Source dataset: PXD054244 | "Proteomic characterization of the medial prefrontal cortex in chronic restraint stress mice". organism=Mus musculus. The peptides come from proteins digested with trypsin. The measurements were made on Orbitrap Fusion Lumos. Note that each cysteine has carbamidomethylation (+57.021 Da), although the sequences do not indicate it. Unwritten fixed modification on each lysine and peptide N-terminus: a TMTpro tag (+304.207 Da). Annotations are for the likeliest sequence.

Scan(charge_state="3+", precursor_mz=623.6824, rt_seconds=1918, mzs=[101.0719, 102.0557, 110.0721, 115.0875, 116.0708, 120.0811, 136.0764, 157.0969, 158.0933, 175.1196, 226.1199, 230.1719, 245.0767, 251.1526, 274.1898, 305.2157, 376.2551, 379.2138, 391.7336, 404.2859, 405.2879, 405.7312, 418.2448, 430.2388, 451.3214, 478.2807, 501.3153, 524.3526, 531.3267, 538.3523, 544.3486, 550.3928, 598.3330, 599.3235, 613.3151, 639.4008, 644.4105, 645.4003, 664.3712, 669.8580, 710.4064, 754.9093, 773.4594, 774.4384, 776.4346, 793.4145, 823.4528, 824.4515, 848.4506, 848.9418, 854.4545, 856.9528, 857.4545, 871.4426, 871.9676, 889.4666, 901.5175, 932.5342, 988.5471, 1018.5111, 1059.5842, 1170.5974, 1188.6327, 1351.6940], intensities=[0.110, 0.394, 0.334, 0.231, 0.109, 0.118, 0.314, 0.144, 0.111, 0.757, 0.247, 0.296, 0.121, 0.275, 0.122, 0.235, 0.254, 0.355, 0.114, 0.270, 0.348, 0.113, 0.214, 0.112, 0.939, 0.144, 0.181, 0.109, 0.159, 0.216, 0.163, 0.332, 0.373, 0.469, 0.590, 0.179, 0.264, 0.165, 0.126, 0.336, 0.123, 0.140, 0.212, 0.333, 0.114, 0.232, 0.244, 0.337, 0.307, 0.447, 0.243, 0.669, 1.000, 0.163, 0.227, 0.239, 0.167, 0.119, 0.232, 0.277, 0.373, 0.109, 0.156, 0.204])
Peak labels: y(1) +R 175.12 | y(2) +V 274.19 | y(4) +GS 418.24 | y(5) +L 531.33 | y(6) +L 644.41 | y(7) +E 773.46 | y(8) +Q 901.52 | y(9) +S 988.55 | y(10) +A 1059.58 | y(11) +E 1188.63 | y(12) +Y 1351.69 | b(4)^2 405.73 | b(8)^2 613.32 | b(9)^2 +L 669.86 | b(11)^2 +LG 754.91 | y(1)-NH3 158.09 | b(2)-NH3 501.32 | b(3)-NH3 664.37 | b(4)-NH3 793.41 | Imm-Q 101.07 | Imm-E 102.06 | Imm-Y 136.08 | cleaved tag 305.22
Candidate: GRYEASQELLGSVR
Estimated confidence: firm, 99%
Elemental formula: C74[13C]7H134N22[15N]2O26
Calculated mass: 1868.0077 Da
Error: +9.5 ppm
Matched intensity: 34%
Cleavages seen: 12 of 13
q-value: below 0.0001
Protein: Rootletin (Crocc, Q8CJ40)
Neutral mass: 1868.025 Da
Stretches of unproven order: G1-R2
Likely interfering peptide: APATEVGLPQPAPSAR, charge 3, m/z 622.69; its peaks: b(3) 544.35 | y(6) 598.33 | b(5) 774.44 | y(8) 823.45